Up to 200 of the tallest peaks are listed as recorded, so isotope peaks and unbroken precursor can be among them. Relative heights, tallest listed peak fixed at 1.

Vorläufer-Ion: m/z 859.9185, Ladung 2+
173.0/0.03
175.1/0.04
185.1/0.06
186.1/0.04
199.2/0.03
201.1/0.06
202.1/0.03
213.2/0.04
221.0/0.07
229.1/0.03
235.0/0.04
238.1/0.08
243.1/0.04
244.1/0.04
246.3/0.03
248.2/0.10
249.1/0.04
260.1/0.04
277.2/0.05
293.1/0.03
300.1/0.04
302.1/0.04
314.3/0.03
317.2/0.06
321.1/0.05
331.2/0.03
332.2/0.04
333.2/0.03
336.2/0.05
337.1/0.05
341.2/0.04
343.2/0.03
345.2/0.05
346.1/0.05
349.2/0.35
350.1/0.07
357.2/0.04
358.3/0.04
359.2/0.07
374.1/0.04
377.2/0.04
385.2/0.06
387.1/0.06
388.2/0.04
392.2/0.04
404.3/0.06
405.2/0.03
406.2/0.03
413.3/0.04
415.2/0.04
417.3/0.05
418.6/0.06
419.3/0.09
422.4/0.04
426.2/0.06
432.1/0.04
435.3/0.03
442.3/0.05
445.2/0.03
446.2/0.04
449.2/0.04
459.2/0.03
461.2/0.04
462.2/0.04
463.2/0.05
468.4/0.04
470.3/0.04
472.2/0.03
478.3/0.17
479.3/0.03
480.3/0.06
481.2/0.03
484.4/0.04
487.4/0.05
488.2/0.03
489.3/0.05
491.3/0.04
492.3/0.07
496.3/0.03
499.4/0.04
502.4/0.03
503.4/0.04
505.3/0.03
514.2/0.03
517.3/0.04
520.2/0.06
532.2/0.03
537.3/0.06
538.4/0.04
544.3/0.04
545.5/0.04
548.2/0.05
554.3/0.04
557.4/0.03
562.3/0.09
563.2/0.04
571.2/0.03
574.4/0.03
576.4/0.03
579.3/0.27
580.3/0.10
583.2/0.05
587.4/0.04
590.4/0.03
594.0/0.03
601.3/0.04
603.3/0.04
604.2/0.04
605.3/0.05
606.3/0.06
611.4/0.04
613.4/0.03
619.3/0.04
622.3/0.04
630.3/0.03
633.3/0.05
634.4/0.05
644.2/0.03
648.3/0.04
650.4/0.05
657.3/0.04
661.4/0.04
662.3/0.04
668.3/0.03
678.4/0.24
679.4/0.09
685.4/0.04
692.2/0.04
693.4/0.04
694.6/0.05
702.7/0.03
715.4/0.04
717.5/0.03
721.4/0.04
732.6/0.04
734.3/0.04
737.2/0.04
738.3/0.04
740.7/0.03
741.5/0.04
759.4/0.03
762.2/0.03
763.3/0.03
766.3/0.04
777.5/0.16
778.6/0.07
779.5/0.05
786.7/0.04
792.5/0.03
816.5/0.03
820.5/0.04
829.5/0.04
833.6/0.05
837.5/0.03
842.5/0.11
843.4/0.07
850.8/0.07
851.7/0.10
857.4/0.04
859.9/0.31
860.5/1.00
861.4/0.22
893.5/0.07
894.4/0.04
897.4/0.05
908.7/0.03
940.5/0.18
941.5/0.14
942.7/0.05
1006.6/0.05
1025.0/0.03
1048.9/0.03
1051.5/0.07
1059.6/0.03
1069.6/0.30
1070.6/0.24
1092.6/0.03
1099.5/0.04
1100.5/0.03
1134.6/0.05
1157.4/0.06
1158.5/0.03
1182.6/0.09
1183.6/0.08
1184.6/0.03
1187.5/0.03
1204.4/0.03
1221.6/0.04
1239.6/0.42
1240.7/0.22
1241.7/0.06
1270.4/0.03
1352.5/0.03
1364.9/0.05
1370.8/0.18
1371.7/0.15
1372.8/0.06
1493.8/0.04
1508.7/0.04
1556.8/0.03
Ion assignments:
y2 +TK: 248.2
y3 +E: 377.2
y4 +T: 478.3
y5 +T: 579.3
y6 +V: 678.4
y7 +V: 777.5
y8 +Y: 940.5
y9 +E: 1069.6
y10 +I: 1182.6
y11 +G: 1239.6
y12 +M: 1370.8
b2 +YG: 221.0
b3 +Q: 349.2
b4 +M: 480.3
b5 +G: 537.3
b6 +I: 650.4
y3-H2O: 359.2
y4-NH3: 461.2
y5-NH3: 562.3
y6-NH3: 661.4
y7-H2O: 759.4
y9-H2O: 1051.5
b3-H2O: 331.2
b3-NH3: 332.2
b4-H2O: 462.2
b4-NH3: 463.2
b5-NH3: 520.2
b6-NH3: 633.3
a3: 321.1
a6: 622.3
b3 iso1: 350.1
y4 iso1: 479.3
y5-NH3 iso1: 563.2
y5 iso1: 580.3
y6 iso1: 679.4
y9 iso1: 1070.6
y10 iso1: 1183.6
y11 iso1: 1240.7
y12 iso1: 1371.7
Putative peptide: YGQMGIEYVVTTETK - near certain, 99%
Mods: none
Calculated mass: 1717.8233 Da
Matched intensity: 35%
Cleavages seen: 12 of 14
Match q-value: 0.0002
Measured neutral mass: 1717.822 Da

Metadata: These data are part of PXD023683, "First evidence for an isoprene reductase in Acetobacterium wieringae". Protease used: trypsin. MS/MS on Orbitrap Fusion Lumos, fragmentation by HCD. Expect fragment mass errors of up to 0.5 m/z.